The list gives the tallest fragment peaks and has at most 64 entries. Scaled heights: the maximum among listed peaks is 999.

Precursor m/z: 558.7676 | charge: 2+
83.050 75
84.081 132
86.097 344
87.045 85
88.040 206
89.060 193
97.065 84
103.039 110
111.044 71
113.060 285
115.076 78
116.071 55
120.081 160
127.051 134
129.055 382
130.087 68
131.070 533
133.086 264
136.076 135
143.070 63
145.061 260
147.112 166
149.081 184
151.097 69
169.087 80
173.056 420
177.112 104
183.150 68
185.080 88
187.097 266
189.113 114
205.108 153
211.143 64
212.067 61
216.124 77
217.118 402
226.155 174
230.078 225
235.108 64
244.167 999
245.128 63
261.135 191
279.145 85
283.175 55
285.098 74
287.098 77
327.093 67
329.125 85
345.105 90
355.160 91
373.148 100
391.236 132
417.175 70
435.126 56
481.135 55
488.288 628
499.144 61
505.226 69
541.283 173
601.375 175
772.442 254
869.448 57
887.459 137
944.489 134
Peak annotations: 84.081 immonium K-NH3, 86.097 immonium L/I, 88.040 a1, 120.081 immonium F, 130.087 y1-NH3, 145.061 a2, 147.112 y1, 173.056 b2, 183.150 internal LP-CO, 211.143 internal LP, 212.067 b3-H2O, 226.155 y2-H2O, 230.078 b3, 244.167 y2, 245.128 internal PF, 287.098 internal DGN, 327.093 b4-H2O, 345.105 b4, 391.236 y3, 488.288 y4, 499.144 b6-NH3, 601.375 y5, 772.442 y7, 869.448 y8-H2O, 887.459 y8, 944.489 y9
Ranking:
- DGGDGNLPFPK: secure
PTMs: none
Share of listed intensity explained: 50%
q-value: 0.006
Measured neutral mass: 1115.521 Da
Peptide ends: one end was not made by the enzyme
Order taken from the database: D1-G2, G5-N6

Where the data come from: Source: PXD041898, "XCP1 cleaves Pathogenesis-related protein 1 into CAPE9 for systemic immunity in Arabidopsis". The material is from Arabidopsis thaliana. The proteins had been digested by trypsin. Recorded on Q Exactive HF.